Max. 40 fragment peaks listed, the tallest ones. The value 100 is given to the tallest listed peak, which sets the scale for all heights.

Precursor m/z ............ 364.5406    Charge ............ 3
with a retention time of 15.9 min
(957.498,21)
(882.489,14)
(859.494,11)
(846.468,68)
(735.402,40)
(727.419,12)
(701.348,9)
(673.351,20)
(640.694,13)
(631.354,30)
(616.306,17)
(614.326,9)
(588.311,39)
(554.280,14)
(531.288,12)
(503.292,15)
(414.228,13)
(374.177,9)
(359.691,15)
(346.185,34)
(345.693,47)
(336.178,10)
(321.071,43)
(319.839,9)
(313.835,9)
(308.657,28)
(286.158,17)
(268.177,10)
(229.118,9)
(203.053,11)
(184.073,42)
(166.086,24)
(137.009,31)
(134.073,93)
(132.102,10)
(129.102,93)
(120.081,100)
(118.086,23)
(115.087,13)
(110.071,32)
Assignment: RRSGNFKQV (99%)
Modifications: none
Theoretical neutral mass: 1090.5996 Da
Protein match: Dedicator of cytokinesis protein 4 (DOCK4, Q8N1I0)
Neutral mass: 1090.600 Da
Peaks accounted for:
| m/z | ion |
|---|---|
| 118.086 | y1 |
| 120.081 | imm. F |
| 229.118 | y2-NH3 |
| 286.158 | b5++ |
| 359.691 | b6++ |
| 554.280 | b5-NH3 |
| 701.348 | b6-NH3 |
| 846.468 | b7 |
| 957.498 | b8-NH3 |

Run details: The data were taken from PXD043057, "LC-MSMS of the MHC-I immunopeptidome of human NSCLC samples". Taxon: Homo sapiens. The sample: material: lung tumor tissue; clinical group: non-small cell lung carcinoma; extract: MHC class I immunoprecipitation (W6/32), eluted peptides. Measurement was carried out with no protease digestion. Mass spectrometer: orbitrap.